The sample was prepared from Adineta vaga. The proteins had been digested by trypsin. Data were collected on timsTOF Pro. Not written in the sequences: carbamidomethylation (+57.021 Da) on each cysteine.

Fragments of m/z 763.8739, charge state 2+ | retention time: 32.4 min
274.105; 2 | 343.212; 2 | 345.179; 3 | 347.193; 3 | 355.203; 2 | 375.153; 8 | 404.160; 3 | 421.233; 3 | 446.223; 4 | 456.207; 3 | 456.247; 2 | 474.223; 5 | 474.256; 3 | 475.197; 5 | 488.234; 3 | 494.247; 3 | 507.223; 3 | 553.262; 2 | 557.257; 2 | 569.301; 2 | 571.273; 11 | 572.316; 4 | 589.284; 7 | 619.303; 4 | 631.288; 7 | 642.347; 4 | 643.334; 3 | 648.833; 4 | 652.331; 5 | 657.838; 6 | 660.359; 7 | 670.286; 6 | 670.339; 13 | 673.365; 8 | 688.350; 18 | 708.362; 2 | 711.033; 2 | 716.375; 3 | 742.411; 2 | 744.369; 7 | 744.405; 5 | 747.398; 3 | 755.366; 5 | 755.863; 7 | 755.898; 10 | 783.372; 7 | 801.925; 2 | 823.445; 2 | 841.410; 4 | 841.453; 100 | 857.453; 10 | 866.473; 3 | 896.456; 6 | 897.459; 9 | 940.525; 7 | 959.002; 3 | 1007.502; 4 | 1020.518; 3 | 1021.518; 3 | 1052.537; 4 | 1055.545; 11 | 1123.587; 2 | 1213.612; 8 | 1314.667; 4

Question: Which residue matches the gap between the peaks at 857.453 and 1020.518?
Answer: Gap: 163.065 | Match: tyrosine (Y) | Residue mass: 163.063

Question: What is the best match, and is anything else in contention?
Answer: KDCAGVILYCAEK, probability 0.99

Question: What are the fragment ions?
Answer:
- b8, 857.45
- b6, 631.29
- b7, 744.37
- y6, 783.37
- y5, 670.29
- y7, 896.46
- b4, 475.20
- y9, 1052.54
- y4, 507.22
- b9 M+1, 1021.52
- a7, 716.38
- b3, 404.16
- b9, 1020.52
- y3, 347.19
- y10, 1123.59